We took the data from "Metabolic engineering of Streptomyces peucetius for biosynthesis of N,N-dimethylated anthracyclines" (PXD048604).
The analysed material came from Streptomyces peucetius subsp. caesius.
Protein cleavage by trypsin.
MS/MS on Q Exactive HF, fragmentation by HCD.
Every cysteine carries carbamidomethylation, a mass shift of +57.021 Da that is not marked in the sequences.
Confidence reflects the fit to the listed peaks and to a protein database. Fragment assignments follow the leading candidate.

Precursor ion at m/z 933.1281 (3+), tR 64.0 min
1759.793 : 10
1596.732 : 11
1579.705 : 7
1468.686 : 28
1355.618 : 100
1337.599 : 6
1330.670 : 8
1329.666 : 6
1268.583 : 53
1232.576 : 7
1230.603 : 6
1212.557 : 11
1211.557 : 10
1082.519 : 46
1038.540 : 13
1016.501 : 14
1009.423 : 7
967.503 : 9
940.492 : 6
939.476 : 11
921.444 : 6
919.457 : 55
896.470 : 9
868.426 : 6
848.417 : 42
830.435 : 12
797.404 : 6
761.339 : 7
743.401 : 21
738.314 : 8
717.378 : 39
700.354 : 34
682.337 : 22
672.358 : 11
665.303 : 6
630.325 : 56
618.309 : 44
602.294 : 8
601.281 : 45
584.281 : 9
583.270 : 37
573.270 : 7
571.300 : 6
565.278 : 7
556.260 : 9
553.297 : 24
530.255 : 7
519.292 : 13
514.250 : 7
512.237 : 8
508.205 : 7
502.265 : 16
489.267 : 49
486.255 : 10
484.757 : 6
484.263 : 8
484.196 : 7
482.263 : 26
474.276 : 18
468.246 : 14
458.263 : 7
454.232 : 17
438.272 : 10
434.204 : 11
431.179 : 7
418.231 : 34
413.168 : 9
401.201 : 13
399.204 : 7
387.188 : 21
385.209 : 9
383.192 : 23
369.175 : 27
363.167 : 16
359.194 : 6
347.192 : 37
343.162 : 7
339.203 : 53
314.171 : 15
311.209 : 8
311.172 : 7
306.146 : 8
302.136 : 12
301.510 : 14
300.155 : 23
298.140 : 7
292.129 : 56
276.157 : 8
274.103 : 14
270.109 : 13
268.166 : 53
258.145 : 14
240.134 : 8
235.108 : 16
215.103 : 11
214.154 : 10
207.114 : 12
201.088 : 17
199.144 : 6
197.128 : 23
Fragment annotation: 276.157 is y2; 347.192 is y3; 418.231 is y4; 489.267 is y5; 618.309 is y6; 717.378 is y7; 359.194 is y7++; 848.417 is y8; 919.457 is y9; 1082.519 is y10; 1211.557 is y11; 1268.583 is y12; 1355.618 is y13; 1468.686 is y14; 300.155 is b3; 387.188 is b4; 486.255 is b5; 601.281 is b6; 700.354 is b7; 797.404 is b8; 896.470 is b9; 967.503 is b10; 1038.540 is b11; 1329.666 is b13; 258.145 is y2-H2O; 401.201 is y4-NH3; 1337.599 is y13-H2O; 369.175 is b4-H2O; 468.246 is b5-H2O; 583.270 is b6-H2O; 682.337 is b7-H2O; 458.263 is a5; 672.358 is a7; 197.128 is VP internal; 201.088 is AE internal; 207.114 is AY-CO internal; 215.103 is VD internal; 235.108 is AY internal; 268.166 is PVA internal; 274.103 is SGE internal; 292.129 is YQ internal; 302.136 is SVD internal; 306.146 is AAY internal; 314.171 is VDV internal; 339.203 is PVAA internal; 343.162 is EAAA internal; 363.167 is AYQ internal; 431.179 is ESVD internal; 434.204 is AAYQ internal; 502.265 is PVAAY internal; 630.325 is PVAAYQ internal; 1212.557 is y11 iso1; 1330.670 is b13 iso1
Peptide call: VAESVDVPVAAYQISGEYAMVEAAAEK (prob. 99%)
Chemical formula: C123H193N29O43S
Organism: Streptomyces peucetius